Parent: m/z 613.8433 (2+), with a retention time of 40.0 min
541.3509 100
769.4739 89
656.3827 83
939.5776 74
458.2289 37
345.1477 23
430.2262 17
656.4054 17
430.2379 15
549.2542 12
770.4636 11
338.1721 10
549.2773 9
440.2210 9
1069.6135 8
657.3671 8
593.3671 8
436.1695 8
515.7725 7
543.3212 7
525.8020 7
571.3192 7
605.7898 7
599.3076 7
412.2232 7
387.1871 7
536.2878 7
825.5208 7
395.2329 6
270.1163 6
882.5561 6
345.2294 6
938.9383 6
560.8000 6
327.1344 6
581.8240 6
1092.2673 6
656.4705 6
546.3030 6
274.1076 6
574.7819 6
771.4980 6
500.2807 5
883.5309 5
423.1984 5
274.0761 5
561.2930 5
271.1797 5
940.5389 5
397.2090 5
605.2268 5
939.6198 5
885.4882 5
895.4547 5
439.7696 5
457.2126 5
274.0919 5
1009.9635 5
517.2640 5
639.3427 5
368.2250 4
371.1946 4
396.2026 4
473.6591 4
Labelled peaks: 345.2294: y3+ +IGR | 541.3509: y5+ +PV | 656.3827: y6+ +D | 769.4739: y7+ +I | 882.5561: y8+ +L | 939.5776: y9+ +G | 345.1477: b4+ | 458.2289: b5+ +L | 571.3192: b6+ +I | 525.8020: y10-H2O++ | 270.1163: b3-H2O+ | 327.1344: b4-H2O+ | 440.2210: b5-H2O+ | 430.2379: a5+ | 543.3212: a6+ | 274.1076: internal SEG
Best hit: ASEGLIDPVIGR, very strong
PTMs: none
Chemical formula: C53H91N15O18
Mass error: +4.4 ppm
Matched intensity: 60%
Bond coverage: 6 of 11
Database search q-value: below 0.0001
Neutral mass: 1225.672 Da

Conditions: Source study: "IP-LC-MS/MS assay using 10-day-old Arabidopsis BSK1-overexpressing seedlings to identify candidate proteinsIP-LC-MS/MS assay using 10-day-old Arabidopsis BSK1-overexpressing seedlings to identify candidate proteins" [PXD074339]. Sample from Arabidopsis thaliana. Sample conditions: material: seedlings; time: 10 days; extract: anti-GFP immunoprecipitation. Enzymatic digestion was performed using trypsin. The fragmentation method was CID, and the measurements were made on timsTOF Pro.